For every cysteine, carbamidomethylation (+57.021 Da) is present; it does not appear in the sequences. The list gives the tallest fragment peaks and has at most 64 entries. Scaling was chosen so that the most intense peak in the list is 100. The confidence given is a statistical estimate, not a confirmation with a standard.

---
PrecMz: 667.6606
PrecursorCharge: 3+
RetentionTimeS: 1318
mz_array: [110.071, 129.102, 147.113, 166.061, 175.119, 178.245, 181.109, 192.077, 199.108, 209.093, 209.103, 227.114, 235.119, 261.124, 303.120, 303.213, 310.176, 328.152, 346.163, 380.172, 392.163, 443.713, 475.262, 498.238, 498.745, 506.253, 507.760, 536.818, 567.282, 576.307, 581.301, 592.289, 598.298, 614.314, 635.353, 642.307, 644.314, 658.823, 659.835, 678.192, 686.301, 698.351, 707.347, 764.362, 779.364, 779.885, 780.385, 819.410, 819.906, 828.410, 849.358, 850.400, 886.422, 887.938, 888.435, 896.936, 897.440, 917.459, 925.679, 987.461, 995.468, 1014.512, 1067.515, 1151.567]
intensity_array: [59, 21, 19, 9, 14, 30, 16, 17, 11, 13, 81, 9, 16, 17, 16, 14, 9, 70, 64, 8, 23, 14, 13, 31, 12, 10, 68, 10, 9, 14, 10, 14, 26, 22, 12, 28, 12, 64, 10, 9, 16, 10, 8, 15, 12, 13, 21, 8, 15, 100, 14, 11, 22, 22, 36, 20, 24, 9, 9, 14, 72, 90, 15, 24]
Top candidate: AHHPYMIHPGFHTGDRK
Conf.: very strong
PTMs: none
Chemical formula: C90H129N29O22S
Calculated monoisotopic mass: 1999.9588 Da
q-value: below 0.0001
Protein: Uncharacterized protein (CUB97_08005, A0A2D3M5J7)
Position in protein: 475-491
Protein's organism: Prevotella intermedia
Neutral mass: 1999.960 Da
Order not fixed by the main ion series: A1-H2, M6-I7, G10-H12, G14-D15
Peak assignments: {"828.410": "y14²⁺", "1014.512": "y9", "209.103": "b2", "328.152": "b3-H2O", "507.760": "y9²⁺", "346.163": "b3", "110.071": "immonium H", "888.435": "y15-NH3²⁺", "642.307": "internal PYMIH", "598.298": "y15³⁺", "897.440": "y15²⁺ M+1", "1151.567": "y10", "392.163": "internal PYM", "887.938": "y15-H2O²⁺", "780.385": "y13²⁺ M+1", "129.102": "y1-H2O", "896.936": "y15²⁺", "147.113": "y1", "261.124": "internal PY", "235.119": "internal HP", "181.109": "a2", "819.906": "y14-H2O²⁺ M+1", "303.213": "y2", "576.307": "y5", "987.461": "b8", "779.885": "y13²⁺", "475.262": "y4", "850.400": "b7", "698.351": "y12²⁺", "917.459": "y8", "567.282": "y10-H2O²⁺", "819.410": "y14-H2O²⁺"}

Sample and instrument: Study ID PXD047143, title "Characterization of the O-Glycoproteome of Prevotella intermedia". Sample origin: Prevotella intermedia ATCC 25611 = DSM 20706. Experimental condition: strain: ATCC 25611. Proteins were proteolysed with trypsin. Instrument: Orbitrap Fusion Lumos.